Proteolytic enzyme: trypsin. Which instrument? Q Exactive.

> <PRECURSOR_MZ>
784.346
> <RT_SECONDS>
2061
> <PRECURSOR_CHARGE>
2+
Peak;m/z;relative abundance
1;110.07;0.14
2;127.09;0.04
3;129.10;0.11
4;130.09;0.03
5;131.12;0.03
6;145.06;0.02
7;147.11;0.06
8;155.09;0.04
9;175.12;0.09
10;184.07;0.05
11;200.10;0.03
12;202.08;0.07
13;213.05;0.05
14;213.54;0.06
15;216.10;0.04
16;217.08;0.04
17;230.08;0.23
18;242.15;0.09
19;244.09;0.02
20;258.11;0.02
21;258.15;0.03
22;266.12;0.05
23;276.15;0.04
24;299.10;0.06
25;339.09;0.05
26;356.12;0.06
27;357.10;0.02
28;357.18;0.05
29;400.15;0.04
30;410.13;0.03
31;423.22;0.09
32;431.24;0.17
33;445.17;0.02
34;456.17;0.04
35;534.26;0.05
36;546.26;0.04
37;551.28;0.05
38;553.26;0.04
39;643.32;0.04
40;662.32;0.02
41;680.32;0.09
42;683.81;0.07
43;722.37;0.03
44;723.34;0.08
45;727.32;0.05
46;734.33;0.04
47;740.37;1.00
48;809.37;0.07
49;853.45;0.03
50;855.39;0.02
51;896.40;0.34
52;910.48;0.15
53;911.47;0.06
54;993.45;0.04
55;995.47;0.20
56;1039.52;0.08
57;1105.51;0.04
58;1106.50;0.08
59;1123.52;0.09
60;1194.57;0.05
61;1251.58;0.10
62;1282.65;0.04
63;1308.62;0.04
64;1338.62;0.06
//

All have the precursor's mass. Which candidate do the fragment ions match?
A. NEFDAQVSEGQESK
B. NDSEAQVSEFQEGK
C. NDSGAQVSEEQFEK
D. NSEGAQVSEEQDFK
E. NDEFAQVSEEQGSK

Answer: C
Ion types: b and y; matched: 3 for A, 5 for B, 14 for C, 4 for D and 4 for E.

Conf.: 0.99
What each peak is: 147.11 y1, 276.15 y2, 423.22 y3, 551.28 y4, 680.32 y5, 809.37 y6, 896.40 y7, 995.47 y8, 1123.52 y9, 1194.57 y10, 1251.58 y11, 1338.62 y12, 230.08 b2, 445.17 b5, 129.10 y1-H2O, 130.09 y1-NH3, 258.15 y2-H2O, 534.26 y4-NH3, 662.32 y5-H2O, 1105.51 y9-H2O, 1106.50 y9-NH3, 553.26 y9-H2O 2+, 213.05 b2-NH3, 299.10 b3-H2O, 356.12 b4-H2O, 357.10 b4-NH3, 202.08 a2, 145.06 internal-SG, 200.10 internal-AQ, 216.10 internal-SGA, 217.08 internal-SE, 258.11 internal-EQ